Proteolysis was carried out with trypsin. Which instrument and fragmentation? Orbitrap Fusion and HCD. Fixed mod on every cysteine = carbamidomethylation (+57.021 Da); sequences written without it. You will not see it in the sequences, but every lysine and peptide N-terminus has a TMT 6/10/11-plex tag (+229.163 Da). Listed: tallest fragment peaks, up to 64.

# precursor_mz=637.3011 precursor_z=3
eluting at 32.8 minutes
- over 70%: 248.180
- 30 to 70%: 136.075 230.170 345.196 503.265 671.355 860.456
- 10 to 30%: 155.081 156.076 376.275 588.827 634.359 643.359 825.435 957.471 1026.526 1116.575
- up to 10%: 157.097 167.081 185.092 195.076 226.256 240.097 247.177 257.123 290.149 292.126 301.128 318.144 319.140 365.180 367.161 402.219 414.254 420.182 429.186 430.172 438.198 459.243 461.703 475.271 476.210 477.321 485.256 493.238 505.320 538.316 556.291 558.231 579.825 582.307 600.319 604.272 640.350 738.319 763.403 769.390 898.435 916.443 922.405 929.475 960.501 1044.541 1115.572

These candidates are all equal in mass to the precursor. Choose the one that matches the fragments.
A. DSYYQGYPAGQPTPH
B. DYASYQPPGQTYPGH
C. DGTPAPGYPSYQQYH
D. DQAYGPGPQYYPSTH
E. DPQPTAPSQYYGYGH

C, namely DGTPAPGYPSYQQYH.

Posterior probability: 99%
Ions assigned:
mz,ion
345.20,b1
136.08,imm Y
503.27,b3
671.36,b5
230.17,intact tag
156.08,y1
825.44,b7
643.36,a5
485.26,b3-H2O
475.27,a3
319.14,y2
922.41,y7
604.27,int(PSYQQ)
476.21,int(PSYQ)
430.17,y3-NH3
738.32,y5
402.22,b2
558.23,y4-NH3
318.14,int(PGY)
582.31,b4-H2O
461.70,y7²⁺
429.19,y3-H2O
600.32,b4
301.13,y2-H2O